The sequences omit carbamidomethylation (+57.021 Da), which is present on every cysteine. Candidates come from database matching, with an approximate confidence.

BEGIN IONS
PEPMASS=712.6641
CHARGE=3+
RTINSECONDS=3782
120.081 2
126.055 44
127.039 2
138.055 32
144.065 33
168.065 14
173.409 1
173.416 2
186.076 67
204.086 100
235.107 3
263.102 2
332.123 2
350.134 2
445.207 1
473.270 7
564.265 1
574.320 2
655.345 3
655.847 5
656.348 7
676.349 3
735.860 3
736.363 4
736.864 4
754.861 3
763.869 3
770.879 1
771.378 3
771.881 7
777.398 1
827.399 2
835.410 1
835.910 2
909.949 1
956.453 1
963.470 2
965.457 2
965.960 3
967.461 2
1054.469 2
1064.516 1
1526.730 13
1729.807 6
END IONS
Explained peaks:
473.270 y5
574.320 y6
963.470 y10
1064.516 y11
263.102 b2
350.134 b3
564.265 b5
1054.469 b10
332.123 b3-H2O
445.207 b4-H2O
235.107 a2
138.055 oxonium HexNAc fragment
144.065 oxonium HexNAc fragment
168.065 oxonium HexNAc-2H2O
186.076 oxonium HexNAc-H2O
204.086 oxonium HexNAc
763.869 Y0++
1526.730 Y0
1729.807 Y1
120.081 immonium F
Proposed peptide: DFSLTSSSQTPGATK and O-linked sugar of composition HexNAc3 (+609.238 Da), position not fixed by the fragments
Est. probability: 0.90
Measured neutral mass: 2134.970 Da

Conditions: In terms of species, the sample is from Homo sapiens. Experimental condition: material: cells; extract: tryptic digest, VVA lectin enrichment (Tn glycopeptides). Protein cleavage by trypsin. Run on Orbitrap Fusion, fragmented with HCD.